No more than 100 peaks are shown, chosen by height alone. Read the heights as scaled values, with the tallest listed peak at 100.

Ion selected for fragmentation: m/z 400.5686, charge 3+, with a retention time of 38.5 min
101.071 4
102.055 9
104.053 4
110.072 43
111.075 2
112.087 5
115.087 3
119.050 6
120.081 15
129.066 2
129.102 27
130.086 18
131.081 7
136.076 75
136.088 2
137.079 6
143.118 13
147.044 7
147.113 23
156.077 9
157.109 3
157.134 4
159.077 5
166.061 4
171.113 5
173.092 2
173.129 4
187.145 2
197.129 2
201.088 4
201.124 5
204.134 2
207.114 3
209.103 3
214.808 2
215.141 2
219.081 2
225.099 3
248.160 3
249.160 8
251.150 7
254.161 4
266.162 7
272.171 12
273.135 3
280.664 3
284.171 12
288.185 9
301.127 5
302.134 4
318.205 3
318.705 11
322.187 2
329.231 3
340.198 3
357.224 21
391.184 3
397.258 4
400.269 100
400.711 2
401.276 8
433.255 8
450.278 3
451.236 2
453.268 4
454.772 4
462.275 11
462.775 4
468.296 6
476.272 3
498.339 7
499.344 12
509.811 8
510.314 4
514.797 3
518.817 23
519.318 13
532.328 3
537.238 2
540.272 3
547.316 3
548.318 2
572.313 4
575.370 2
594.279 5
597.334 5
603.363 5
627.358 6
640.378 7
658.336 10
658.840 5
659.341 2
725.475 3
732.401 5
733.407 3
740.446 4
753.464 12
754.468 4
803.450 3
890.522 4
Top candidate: YLRVAEALHK (confidence 99%)
Modifications: none
Backbone bonds with an ion: 9 of 9
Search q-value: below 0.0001
Neutral mass: 1198.684 Da
Assignments: 102.055 imm. E, 110.072 imm. H, 111.075 imm. H iso1, 112.087 imm. R-17, 129.102 y1-18, 130.086 y1-17, 136.076 imm. Y, 137.079 imm. Y iso1, 143.118 VA-28 internal, 147.113 y1, 171.113 VA internal, 173.092 AE-28 internal, 201.088 AE internal, 249.160 a2, 251.150 LH internal, 266.162 y2-18, 284.171 y2, 322.187 ALH internal, 397.258 y3, 433.255 b3, 453.268 y8-18^2, 462.275 y8^2, 462.775 y8^2 iso1, 468.296 y4, 509.811 y9-18^2, 510.314 y9-18^2 iso1, 518.817 y9^2, 519.318 y9^2 iso1, 532.328 b4, 575.370 a5, 597.334 y5, 603.363 b5, 732.401 b6, 733.407 b6 iso1, 803.450 b7

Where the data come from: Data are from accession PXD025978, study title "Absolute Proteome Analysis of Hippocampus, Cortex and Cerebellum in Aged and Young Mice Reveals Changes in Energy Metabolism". The sample was obtained from Mus musculus. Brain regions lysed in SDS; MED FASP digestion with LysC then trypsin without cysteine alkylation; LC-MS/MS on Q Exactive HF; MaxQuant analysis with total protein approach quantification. The sample: strain: C57BL/10J; extract: SDS lysate, MED FASP LysC and trypsin digest. Enzymatic digestion was performed using trypsin. Note that the data were acquired on Q Exactive HF with HCD fragmentation.